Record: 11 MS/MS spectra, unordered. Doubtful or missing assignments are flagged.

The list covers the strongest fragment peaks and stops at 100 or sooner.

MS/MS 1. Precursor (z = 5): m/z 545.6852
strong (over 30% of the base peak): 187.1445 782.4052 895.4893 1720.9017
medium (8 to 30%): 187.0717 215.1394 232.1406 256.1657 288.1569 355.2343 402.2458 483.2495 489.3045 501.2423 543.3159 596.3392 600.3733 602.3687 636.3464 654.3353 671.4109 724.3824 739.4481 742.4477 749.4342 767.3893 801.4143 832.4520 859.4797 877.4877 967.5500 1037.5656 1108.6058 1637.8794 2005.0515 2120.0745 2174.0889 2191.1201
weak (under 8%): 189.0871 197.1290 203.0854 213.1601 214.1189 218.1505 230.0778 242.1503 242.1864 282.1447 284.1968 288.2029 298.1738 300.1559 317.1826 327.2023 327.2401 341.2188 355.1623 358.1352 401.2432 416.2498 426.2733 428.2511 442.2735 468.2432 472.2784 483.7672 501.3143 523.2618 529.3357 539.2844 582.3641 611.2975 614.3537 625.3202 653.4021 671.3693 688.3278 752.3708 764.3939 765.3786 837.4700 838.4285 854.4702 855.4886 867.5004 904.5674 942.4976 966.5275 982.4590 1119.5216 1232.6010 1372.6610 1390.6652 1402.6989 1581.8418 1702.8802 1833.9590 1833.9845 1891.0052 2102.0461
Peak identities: 218.15: y2 +AK, 489.30: y5 +GTI, 739.45: y7 +HL, 854.47: y8 +D, 215.14: b2 +TL, 765.38: b14++, 472.28: y5-NH3, 782.41: y14-NH3++, 197.13: b2-H2O, 298.17: b3-H2O, 187.14: a2, 300.16: int. IAD, 358.14: int. ADNG
Rank 1: TLTIADNGIGM[Carbamidomethyl]NRDEVIDHLGTIAK
Probability: 0.15
Other candidates: TLTIAD[Carbamidomethyl]NGIGMNRDEVIDHLGTIAK, probability 0.10; TLTIADNGIGMNRD[Carbamidomethyl]EVIDHLGTIAK, probability 0.10

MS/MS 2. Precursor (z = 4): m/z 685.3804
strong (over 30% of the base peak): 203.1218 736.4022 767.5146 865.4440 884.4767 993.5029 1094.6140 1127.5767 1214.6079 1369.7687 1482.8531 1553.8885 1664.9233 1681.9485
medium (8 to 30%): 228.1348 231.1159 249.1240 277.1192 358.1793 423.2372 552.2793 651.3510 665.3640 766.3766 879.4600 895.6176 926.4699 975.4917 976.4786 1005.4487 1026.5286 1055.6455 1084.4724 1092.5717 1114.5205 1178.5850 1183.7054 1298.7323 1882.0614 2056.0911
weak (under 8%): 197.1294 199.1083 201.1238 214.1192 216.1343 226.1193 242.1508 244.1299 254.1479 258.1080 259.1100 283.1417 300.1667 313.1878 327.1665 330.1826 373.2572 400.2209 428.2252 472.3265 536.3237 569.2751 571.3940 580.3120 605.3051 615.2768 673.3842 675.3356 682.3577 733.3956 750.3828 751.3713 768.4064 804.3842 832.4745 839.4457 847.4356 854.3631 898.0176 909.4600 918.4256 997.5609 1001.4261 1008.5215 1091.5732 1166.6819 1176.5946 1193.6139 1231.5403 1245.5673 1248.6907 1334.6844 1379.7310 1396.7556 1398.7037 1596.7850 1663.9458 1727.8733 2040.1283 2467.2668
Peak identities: 373.26: y3 +VVR, 472.33: y4 +V, 571.39: y5 +V, 767.51: y7 +PV, 895.62: y8 +K, 1055.65: y9 +C[Carbamidomethyl], 1183.71: y10 +Q, 1298.73: y11 +D, 1482.85: y13 +IA, 1553.89: y14 +A, 1681.95: y15 +Q, 898.02: y16++ +L, 1882.06: y17 +S, 2040.13: y19 +SA, 300.17: b3 +AGK[Carbamyl], 428.23: b4 +Q, 1166.68: y10-NH3, 1663.95: y15-H2O, 1664.92: y15-NH3, 832.47: y15-H2O++, 283.14: b3-NH3, 569.28: b6-NH3, 682.36: b7-NH3, 768.41: b8-H2O, 839.45: b9-H2O, 926.47: b10-H2O, 1026.53: b20-NH3++, 313.19: int. LQA, 400.22: int. QGTL
Rank 1: AGK[Carbamyl]QGTLSASLQAIADQC[Carbamidomethyl]KPVVVVVR
Probability: 0.90
Other candidates: none
Bond coverage: 16 of 25

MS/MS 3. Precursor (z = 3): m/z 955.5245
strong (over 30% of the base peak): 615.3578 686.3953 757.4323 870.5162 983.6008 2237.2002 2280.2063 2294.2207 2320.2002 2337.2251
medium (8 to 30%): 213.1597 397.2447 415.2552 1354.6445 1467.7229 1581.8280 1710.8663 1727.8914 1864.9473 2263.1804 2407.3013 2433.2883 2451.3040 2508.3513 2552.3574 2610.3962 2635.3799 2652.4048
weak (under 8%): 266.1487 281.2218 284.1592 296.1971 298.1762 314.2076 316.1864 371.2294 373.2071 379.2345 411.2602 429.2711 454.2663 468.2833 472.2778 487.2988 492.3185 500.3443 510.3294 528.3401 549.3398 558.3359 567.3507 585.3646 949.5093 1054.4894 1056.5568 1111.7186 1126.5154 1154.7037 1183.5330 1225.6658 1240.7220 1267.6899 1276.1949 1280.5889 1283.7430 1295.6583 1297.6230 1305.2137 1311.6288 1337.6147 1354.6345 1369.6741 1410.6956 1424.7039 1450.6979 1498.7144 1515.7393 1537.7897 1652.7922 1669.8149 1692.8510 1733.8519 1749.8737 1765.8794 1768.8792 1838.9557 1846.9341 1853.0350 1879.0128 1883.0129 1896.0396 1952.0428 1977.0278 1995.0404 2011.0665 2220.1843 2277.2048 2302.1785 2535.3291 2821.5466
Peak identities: 487.30: y4, 558.34: y5 +A, 615.36: y6 +G, 686.40: y7 +A, 757.43: y8 +A, 870.52: y9 +I, 983.60: y10 +I, 1154.70: y11 +K[Carbamyl], 1283.74: y12 +E, 1896.04: y17, 2011.07: y18 +D, 1056.56: y19++ +T, 2280.21: y21 +PA, 2337.23: y22 +G, 1225.67: y23++ +L, 1276.19: y24++ +T, 2652.40: y25 +T, 213.16: b2 +IV, 314.21: b3 +T, 415.26: b4 +T, 528.34: b5 +L, 585.36: b6 +G, 1581.83: b15, 1710.87: b16 +E, 1995.04: b18 +K[Carbamyl]I, 1879.01: y17-NH3, 2263.18: y21-NH3, 2320.20: y22-NH3, 2433.29: y23-NH3, 2635.38: y25-NH3, 296.20: b3-H2O, 397.24: b4-H2O, 510.33: b5-H2O, 567.35: b6-H2O, 1692.85: b16-H2O, 1864.95: b17-NH3, 1977.03: b18-H2O, 500.34: a5, 298.18: int. TTL-H2O, 316.19: int. TTL, 373.21: int. TTLG
Rank 1: IVTTLGPATDRDNNLEK[Carbamyl]IIAAGANVVR
Probability: 0.90
Other candidates: none
Bond coverage: 17 of 26 | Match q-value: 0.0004

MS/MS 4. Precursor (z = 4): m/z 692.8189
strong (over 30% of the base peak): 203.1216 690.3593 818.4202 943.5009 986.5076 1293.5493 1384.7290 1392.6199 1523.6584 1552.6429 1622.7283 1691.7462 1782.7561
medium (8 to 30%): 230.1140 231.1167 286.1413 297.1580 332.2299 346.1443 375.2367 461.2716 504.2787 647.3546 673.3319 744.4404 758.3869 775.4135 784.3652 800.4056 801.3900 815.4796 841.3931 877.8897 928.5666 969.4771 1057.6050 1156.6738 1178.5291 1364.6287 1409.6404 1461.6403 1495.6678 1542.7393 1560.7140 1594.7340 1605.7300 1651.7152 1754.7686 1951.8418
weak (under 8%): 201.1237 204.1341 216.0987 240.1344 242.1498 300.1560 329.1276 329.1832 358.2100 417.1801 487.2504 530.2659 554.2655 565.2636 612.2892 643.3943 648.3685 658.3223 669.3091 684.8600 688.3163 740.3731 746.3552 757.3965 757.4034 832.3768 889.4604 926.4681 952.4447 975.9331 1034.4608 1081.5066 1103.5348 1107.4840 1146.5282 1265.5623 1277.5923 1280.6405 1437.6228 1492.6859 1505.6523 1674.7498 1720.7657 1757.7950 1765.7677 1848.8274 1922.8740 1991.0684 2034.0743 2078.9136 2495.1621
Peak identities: 204.13: y2 +GK, 375.24: y3 +K[Carbamyl], 504.28: y4 +E, 690.36: y5 +W, 818.42: y6 +Q, 889.46: y7 +A, 297.16: y7+++, 986.51: y8 +P, 1146.53: y9 +C[Carbamidomethyl], 231.12: b2 +MV, 346.14: b3 +D, 417.18: b4 +A, 530.27: b5 +L, 658.32: b6 +Q, 669.31: b11++, 1523.66: b13 +GE, 1622.73: b14 +V, 1782.76: b15 +C[Carbamidomethyl], 975.93: b17++ +PA, 2078.91: b18 +Q, 358.21: y3-NH3, 487.25: y4-NH3, 673.33: y5-NH3, 800.41: y6-H2O, 801.39: y6-NH3, 969.48: y8-NH3, 565.26: y9-NH3++, 1505.65: b13-H2O, 1605.73: b14-NH3, 203.12: a2, 1495.67: a13, 1594.73: a14, 1754.77: a15, 688.32: precursor-H2O++++, 242.15: int. LQ, 286.14: int. VDA, 300.16: int. DAL, 329.13: int. C[Carbamidomethyl]PA
Rank 1: MVDALQFHEEHGEVC[Carbamidomethyl]PAQWEK[Carbamyl]GK
Probability: 0.90
Other candidates: none
Bond coverage: 15 of 22 | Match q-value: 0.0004

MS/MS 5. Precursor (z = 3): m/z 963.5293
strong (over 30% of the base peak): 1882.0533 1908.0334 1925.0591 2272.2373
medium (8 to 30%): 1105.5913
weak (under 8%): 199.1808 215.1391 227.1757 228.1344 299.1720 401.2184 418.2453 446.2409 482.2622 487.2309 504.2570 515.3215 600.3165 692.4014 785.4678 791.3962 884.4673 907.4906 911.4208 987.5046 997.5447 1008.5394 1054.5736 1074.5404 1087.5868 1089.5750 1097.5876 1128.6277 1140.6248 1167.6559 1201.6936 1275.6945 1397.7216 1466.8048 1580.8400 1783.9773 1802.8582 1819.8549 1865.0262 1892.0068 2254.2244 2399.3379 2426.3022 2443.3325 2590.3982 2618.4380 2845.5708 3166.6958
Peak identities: 482.26: y4, 692.40: y6 +PL, 907.49: y9 +GGT, 1008.54: y10 +T, 1105.59: y11 +P, 1275.69: y13 +GL, 2272.24: y22, 2443.33: y23 +K[Carbamyl], 2590.40: y24 +F, 228.13: b2 +IN, 299.17: b3 +A, 446.24: b4 +F, 1783.98: b16, 1087.59: y11-H2O, 2254.22: y22-H2O, 2426.30: y23-NH3, 600.32: b5-NH3, 418.25: a4, 504.26: int. NAFK[Carbamyl]
Rank 1: INAFK[Carbamyl]PTADRPFVLGLPTGGTPLTAYK
Probability: 0.40
Other candidates: none

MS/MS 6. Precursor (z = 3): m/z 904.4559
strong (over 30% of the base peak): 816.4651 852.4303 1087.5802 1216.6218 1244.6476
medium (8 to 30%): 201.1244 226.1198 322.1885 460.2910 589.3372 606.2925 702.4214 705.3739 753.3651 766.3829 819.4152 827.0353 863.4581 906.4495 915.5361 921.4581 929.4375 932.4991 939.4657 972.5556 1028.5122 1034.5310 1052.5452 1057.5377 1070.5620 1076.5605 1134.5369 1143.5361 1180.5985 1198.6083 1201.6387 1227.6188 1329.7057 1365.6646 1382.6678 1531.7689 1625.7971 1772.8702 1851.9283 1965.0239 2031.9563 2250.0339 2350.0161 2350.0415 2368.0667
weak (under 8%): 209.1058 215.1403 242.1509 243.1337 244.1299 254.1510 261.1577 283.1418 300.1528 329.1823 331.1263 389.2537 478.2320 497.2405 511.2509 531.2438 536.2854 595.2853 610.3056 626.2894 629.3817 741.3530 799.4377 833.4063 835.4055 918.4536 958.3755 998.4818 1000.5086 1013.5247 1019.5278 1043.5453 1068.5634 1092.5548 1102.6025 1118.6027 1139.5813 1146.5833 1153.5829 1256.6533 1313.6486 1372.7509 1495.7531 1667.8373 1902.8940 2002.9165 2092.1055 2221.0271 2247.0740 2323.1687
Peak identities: 389.25: y3 +TIR, 460.29: y4 +A, 589.34: y5 +E, 702.42: y6 +L, 816.47: y7 +N, 915.54: y8 +V, 972.56: y9 +G, 1087.58: y10 +N[Deamidated], 1216.62: y11 +E, 1329.71: y12 +L, 1531.77: y14 +SD, 766.38: y14++, 244.13: b2 +DK, 478.23: b4 +YA, 606.29: b5 +Q, 753.37: b6 +F, 852.43: b7 +V, 939.47: b8 +S, 1052.55: b9 +L, 1180.60: b10 +Q, 1382.67: b12 +SD, 1495.75: b13 +L, 799.44: y7-NH3, 1070.56: y10-NH3, 1198.61: y11-H2O, 226.12: b2-H2O, 835.41: b7-NH3, 921.46: b8-H2O, 1034.53: b9-H2O, 201.12: int. SL, 215.14: int. TI, 242.15: int. LQ, 243.13: int. LE, 329.18: int. SLQ, 331.13: int. QSD
Rank 1: DKYAQFVSLQSDLEN[Deamidated]GVNLEATIR
Probability: 0.99
Other candidates: none
Bond coverage: 18 of 23 | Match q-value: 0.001

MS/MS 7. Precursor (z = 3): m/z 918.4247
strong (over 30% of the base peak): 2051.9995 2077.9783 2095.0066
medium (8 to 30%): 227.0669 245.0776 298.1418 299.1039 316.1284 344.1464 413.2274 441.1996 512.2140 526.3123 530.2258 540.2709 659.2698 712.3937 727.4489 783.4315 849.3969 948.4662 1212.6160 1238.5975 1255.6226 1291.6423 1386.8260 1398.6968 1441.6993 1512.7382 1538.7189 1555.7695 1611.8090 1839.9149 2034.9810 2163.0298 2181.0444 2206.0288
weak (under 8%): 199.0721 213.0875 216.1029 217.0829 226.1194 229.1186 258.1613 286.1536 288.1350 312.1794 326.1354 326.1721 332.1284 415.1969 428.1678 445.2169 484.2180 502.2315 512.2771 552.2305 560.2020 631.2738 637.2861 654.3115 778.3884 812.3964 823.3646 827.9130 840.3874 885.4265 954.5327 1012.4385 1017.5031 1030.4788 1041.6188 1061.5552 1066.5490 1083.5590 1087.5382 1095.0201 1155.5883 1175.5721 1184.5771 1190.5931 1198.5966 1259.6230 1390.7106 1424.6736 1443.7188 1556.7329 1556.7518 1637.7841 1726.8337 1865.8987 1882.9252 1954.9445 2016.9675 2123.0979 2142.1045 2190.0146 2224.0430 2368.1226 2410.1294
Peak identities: 312.18: y2 +HR, 413.23: y3 +T, 526.31: y4 +L, 712.39: y5 +W, 783.43: y6 +A, 954.53: y7 +K[Carbamyl], 1198.60: y9 +DE, 1255.62: y10 +G, 1441.70: y11 +W, 827.91: y13++ +VN, 885.43: y14++ +D, 1882.93: y15 +L, 2095.01: y17 +PD, 2224.04: y18 +E, 2410.13: y19 +W, 245.08: b2 +ED, 344.15: b3 +V, 530.23: b4 +W, 659.27: b5 +E, 1066.55: y8-NH3, 1238.60: y10-NH3, 1424.67: y11-NH3, 1538.72: y12-NH3, 1637.78: y13-NH3, 1865.90: y15-NH3, 2077.98: y17-NH3, 2206.03: y18-H2O, 227.07: b2-H2O, 326.14: b3-H2O, 512.21: b4-H2O, 1012.44: b17-H2O++, 217.08: a2, 502.23: a4, 631.27: a5, 213.09: int. PD, 229.12: int. DL, 258.16: int. VW-CO, 286.15: int. VW, 288.14: int. WE-CO, 316.13: int. WE, 326.17: int. PDL, 415.20: int. VWE, 441.20: int. PDLD, 540.27: int. PDLDV, 654.31: int. PDLDVN
Rank 1: EDVWEPDLDVNWGDEK[Carbamyl]AWLTHR
Probability: 0.90
Other candidates: none
Bond coverage: 16 of 21 | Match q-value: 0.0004

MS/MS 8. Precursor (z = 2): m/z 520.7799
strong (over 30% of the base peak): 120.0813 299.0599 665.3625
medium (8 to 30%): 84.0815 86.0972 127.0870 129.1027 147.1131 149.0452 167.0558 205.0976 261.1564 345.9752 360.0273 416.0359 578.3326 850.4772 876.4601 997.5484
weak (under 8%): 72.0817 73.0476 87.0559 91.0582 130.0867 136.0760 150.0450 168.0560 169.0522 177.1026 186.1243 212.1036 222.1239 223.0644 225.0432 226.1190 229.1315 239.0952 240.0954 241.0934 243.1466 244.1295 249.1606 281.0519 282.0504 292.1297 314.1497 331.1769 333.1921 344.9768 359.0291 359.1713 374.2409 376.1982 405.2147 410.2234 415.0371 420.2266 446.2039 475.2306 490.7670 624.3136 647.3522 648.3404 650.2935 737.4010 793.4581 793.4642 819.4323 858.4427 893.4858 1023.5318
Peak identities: 147.11: y1 +K, 261.16: y2 +N, 374.24: y3 +I, 578.33: y5 +GF, 665.36: y6 +S, 893.49: y8 +GK[Carbamyl], 205.10: b2 +FG, 376.20: b3 +K[Carbamyl], 129.10: y1-H2O, 130.09: y1-NH3, 243.15: y2-H2O, 244.13: y2-NH3, 647.35: y6-H2O, 648.34: y6-NH3, 819.43: y7-NH3, 410.22: y7-NH3++, 876.46: y8-NH3, 359.17: b3-NH3, 446.20: b4-NH3, 650.29: b6-NH3, 177.10: a2, 292.13: int. SGF, 405.21: int. SGFI, 84.08: K-NH3 immonium, 86.10: L/I immonium, 87.06: N immonium, 120.08: F immonium
Rank 1: FGK[Carbamyl]SGFINK
Probability: 0.85
Other candidates: [Carbamyl]-FGKSGFINK, probability 0.05
Bond coverage: 7 of 8 | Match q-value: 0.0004

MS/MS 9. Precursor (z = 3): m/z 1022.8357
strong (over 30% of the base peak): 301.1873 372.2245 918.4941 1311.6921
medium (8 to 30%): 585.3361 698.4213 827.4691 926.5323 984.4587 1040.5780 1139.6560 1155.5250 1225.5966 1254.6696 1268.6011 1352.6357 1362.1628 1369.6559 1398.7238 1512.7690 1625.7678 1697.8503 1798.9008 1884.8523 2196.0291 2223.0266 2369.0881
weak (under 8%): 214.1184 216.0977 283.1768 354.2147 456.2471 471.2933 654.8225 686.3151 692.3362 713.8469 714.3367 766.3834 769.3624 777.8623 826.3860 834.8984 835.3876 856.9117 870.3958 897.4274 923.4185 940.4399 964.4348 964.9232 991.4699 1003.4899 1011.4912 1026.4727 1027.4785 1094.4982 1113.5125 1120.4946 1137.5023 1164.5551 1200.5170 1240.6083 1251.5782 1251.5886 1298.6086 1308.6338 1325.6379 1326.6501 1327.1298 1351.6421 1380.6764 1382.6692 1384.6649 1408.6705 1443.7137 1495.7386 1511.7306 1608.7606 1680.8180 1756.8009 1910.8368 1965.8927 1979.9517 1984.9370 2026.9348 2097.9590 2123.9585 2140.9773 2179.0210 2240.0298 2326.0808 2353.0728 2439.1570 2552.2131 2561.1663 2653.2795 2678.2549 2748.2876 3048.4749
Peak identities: -
Rank 1: no peptide assigned

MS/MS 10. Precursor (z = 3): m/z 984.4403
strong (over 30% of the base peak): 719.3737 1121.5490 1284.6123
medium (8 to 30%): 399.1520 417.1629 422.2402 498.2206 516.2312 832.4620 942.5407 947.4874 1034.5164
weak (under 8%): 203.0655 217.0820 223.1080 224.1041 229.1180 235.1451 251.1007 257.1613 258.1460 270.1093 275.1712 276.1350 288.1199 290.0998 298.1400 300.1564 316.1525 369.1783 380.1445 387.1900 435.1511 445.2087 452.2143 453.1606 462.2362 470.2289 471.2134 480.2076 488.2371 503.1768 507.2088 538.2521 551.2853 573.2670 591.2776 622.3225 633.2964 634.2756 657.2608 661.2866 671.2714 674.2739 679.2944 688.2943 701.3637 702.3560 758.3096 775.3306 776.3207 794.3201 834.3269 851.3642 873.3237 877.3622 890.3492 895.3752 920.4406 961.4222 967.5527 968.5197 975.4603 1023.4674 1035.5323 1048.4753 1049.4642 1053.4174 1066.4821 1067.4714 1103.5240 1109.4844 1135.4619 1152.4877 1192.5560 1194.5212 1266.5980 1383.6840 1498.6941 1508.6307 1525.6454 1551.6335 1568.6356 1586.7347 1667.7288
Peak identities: -
Rank 1: unassigned

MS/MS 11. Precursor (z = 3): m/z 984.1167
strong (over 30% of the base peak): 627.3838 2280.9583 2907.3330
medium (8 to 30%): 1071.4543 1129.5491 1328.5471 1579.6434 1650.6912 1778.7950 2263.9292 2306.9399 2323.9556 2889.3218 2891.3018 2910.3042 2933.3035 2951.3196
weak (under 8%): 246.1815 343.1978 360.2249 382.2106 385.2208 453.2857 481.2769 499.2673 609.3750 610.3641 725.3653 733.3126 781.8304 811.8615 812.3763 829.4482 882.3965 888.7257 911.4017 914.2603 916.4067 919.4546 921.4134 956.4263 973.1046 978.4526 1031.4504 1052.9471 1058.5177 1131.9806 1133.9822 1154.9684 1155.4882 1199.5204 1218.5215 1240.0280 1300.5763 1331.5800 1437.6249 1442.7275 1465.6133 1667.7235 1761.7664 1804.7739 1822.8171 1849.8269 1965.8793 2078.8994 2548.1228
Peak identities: 246.18: y2 +VK, 360.22: y3 +N, 627.38: y6 +PGL, 385.22: b3 +LRD, 499.27: b4 +N, 725.37: b6 +PE, 956.43: b8 +C[Carbamidomethyl]A, 1071.45: b9 +D, 1199.52: b10 +Q, 1328.55: b11 +E, 1465.61: b12 +H, 733.31: b12++, 1579.64: b13 +N, 1650.69: b14 +A, 1778.80: b15 +K, 1849.83: b16 +A, 2078.90: b18 +ND, 343.20: y3-NH3, 610.36: y6-NH3, 2548.12: y23-NH3, 1331.58: y24-H2O++, 1761.77: b15-NH3, 916.41: b16-H2O++, 1031.45: b18-NH3++, 1437.62: a12, 382.21: int. PGLN, 481.28: int. PGLNV
Rank 1: LRDNPEC[Carbamidomethyl]ADQEHNAKANDQ[Deamidated]DPGLNVK selected as M+1
Probability: 0.50
Other candidates: LRDNPEC[Carbamidomethyl]ADQEHNAKAN[Deamidated]DQDPGLNVK selected as M+1, probability 0.35; LRDNPEC[Carbamidomethyl]ADQEHNAKANDQDPGLNVK selected as M+2, probability 0.05

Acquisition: In terms of species, the sample is from Enterobacter cloacae. Protein digestion was performed with trypsin. The spectra were recorded on Q Exactive Plus. The software merged each recognised isotope cluster into one peak at charge 1.